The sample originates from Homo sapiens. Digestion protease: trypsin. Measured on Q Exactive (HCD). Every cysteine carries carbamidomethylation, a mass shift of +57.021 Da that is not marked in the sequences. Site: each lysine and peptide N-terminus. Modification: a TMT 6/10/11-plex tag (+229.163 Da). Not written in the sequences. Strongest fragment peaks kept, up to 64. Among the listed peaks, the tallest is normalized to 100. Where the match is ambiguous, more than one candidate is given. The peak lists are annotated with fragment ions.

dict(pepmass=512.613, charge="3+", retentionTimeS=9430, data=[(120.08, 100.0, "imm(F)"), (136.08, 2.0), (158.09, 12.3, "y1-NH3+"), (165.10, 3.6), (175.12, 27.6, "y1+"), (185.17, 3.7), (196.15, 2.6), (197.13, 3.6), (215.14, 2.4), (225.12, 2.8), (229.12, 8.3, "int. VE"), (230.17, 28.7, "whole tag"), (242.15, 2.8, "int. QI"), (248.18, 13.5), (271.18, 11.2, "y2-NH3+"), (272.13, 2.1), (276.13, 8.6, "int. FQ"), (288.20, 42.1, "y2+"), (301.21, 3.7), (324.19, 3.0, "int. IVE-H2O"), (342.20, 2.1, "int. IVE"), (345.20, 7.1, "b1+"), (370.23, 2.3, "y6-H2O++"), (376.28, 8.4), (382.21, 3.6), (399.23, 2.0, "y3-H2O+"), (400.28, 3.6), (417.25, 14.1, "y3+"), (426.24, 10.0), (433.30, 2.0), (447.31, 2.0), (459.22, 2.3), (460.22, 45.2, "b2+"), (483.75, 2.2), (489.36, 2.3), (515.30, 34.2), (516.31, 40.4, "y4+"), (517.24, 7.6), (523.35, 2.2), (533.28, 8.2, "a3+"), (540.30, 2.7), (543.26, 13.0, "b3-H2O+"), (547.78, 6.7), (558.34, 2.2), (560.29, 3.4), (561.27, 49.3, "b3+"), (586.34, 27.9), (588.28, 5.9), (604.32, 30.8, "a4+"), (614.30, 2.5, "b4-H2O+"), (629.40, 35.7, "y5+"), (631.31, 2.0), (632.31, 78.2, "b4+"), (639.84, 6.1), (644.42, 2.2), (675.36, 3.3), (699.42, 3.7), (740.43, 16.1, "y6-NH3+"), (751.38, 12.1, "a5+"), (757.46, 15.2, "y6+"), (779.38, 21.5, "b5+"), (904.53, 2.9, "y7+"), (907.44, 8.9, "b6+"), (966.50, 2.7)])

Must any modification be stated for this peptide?
No, nothing to report.

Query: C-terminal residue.
Residue: arginine (R).

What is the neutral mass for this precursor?
That works out to 1534.817 Da: (m/z − 1.00728) × 3.

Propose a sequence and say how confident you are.
DDTAFQIVELR (prob. 99%)

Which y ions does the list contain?
y1, y2, y3, y4, y5, y6 and y7.